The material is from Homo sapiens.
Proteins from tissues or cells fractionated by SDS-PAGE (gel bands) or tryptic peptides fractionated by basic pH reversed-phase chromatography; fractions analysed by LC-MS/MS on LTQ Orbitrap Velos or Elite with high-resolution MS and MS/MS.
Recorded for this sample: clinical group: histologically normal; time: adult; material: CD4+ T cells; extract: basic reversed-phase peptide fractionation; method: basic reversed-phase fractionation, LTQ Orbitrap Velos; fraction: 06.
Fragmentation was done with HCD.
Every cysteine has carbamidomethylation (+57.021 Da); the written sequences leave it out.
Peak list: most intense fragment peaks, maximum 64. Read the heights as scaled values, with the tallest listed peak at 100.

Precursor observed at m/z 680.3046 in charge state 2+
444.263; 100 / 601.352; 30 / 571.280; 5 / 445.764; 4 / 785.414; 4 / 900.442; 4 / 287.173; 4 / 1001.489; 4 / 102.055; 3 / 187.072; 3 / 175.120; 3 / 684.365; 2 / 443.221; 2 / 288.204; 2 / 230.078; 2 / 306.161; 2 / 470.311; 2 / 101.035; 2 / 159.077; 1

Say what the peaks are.
175.120 (y1); 306.161 (y2); 443.221 (y3); 571.280 (y4); 684.365 (y5); 785.414 (y6); 900.442 (y7); 1001.489 (y8); 101.035 (b1); 230.078 (b2); 102.055 (E immonium)

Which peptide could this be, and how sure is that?
[Carbamyl]-GEETDTIQHMR
Estimated confidence: high
Other possibilities: -

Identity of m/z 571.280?
m/z: 571.280 | Ion: y4 | Description: the last 4 residues (QHMR), charge 1+

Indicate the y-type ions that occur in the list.
y1, y2, y3, y4, y5, y6, y7 and y8.

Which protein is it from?
Carnitine O-palmitoyltransferase 1, liver isoform (CPT1A, P50416), residues 319 to 329.

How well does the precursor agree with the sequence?
The calculated m/z is 680.3015, so the error is +4.5 ppm.